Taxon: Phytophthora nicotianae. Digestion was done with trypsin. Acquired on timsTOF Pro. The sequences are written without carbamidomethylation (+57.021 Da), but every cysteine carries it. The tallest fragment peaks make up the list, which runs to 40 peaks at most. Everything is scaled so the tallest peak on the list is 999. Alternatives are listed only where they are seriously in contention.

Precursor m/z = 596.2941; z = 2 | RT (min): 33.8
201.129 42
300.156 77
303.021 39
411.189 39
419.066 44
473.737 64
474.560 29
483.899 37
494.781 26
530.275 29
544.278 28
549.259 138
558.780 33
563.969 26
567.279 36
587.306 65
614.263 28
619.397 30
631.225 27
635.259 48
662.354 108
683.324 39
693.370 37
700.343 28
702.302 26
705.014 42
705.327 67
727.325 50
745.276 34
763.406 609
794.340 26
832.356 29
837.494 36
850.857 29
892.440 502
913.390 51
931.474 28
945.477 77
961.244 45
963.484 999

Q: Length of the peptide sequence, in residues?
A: Residues: 10.

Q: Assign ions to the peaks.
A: y8+ = 963.484, y6+ = 763.406, y7+ = 892.440, y4+ = 549.259, y5+ = 662.354, y8-H2O+ = 945.477, b3+ = 300.156, y8-NH3++ = 473.737, b4-H2O+ = 411.189, y9-NH3++ = 530.275

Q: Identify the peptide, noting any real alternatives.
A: DLAETLESWK
Confidence: 0.90

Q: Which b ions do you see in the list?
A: b3.